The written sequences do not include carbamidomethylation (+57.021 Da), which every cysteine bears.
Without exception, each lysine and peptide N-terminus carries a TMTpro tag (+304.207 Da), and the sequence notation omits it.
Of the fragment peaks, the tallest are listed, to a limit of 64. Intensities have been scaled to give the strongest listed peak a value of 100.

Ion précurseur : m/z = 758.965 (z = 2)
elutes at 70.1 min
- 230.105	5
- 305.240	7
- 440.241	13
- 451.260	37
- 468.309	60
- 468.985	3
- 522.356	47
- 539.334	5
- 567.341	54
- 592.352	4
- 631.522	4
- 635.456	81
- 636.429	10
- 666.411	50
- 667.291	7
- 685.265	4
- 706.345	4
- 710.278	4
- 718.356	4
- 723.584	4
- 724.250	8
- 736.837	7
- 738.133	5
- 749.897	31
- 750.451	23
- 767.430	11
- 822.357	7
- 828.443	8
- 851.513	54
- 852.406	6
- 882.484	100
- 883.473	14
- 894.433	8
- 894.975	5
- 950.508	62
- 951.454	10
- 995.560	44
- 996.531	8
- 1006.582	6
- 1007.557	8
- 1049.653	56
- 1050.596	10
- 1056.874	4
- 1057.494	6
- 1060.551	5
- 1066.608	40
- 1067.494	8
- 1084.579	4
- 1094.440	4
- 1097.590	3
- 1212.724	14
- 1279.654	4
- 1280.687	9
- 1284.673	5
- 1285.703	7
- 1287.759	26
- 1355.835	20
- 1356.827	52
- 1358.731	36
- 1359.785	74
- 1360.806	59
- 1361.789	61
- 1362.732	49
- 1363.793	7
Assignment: YVVTDIAK (prob. 99%)
Modifications: only the fixed ones; Matched intensity: 35%; Measured neutral mass: 1515.915 Da; Stretches of unproven order: none
Peak identities: y2 (522.36), y4 (750.45), y5 (851.51), y7 (1049.65), b2 (567.34), b3 (666.41), b5 (882.48), b6 (995.56), b7 (1066.61), b5+i (883.47)

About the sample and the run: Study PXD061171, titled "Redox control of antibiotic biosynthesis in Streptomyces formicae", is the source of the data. Sample origin: Streptomyces formicae. The sample: material: whole-cell biomass; medium: SFM agar; time: 5 days growth. Protein cleavage by trypsin. Peptides were fragmented with CID and the spectra were recorded on Orbitrap Eclipse.